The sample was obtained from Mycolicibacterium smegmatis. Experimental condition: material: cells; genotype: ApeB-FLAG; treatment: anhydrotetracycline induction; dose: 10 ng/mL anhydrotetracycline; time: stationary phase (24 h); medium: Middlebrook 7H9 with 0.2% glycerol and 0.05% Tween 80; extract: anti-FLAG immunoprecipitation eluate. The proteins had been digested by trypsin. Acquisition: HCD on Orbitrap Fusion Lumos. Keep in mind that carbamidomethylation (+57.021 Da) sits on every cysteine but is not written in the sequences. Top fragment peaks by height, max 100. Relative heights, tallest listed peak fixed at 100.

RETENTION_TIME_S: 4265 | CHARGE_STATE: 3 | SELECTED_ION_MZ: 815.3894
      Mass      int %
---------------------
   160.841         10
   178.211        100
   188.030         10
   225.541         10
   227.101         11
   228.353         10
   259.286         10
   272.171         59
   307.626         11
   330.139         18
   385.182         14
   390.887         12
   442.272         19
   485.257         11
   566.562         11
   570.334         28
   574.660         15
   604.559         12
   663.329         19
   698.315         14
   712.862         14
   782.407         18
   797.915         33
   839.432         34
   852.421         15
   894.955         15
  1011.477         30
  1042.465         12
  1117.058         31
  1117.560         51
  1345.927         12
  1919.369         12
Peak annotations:
| m/z | ion |
|---|---|
| 272.171 | y2 |
| 839.432 | y9 |
| 1011.477 | y11 |
| 570.334 | y6 |
| 442.272 | y4 |
| 782.407 | y8 |
| 330.139 | b4 |
Leading candidate: GSNAMGLLQTLMTDGDGPDGAGIPR
Chance of being right: 90%
Alternatives: n/a
Mods: none
Molecular formula: C100H166N30O37S2
Explained intensity: 30%
Bonds covered: 7 of 24
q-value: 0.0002
Protein's organism: Mycolicibacterium smegmatis
Neutral mass: 2443.146 Da
Stretches of unproven order: G1-A4, M5-D14, G15-D16, P18-D19, G20-A21, G22-I23, P24-R25